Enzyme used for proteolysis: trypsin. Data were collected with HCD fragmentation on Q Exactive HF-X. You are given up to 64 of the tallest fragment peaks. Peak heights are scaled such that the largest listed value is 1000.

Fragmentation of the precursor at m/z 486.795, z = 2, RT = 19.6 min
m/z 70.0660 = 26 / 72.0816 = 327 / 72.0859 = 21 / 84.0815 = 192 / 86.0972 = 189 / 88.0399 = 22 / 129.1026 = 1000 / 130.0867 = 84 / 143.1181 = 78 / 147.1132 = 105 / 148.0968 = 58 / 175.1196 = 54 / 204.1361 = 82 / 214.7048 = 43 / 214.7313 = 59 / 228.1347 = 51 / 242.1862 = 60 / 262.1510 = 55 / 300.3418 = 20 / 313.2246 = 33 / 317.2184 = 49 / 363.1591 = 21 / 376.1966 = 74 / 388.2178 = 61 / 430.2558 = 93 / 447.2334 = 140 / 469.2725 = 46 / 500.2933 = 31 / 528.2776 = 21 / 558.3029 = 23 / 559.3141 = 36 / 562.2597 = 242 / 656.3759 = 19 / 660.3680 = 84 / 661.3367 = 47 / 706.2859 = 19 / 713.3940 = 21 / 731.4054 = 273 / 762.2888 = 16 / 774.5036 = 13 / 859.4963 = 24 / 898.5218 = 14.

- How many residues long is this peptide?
  10 residues.

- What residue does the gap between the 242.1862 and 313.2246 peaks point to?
  The two peaks differ by 71.0384; this matches alanine (A), residue mass 71.0371.

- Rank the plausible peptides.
  IKATGNAIGK (0.99)

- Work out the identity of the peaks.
  84.08 [imm. K-NH3], 86.10 [imm. L/I], 129.10 [y1-H2O+], 130.09 [y1-NH3+], 147.11 [y1+], 204.14 [y2+], 242.19 [b2+], 313.22 [b3+], 317.22 [y3+], 430.26 [y9++], 559.31 [y6+], 656.38 [b7+], 660.37 [y7+], 713.39 [y8-H2O+], 731.41 [y8+], 859.50 [y9+]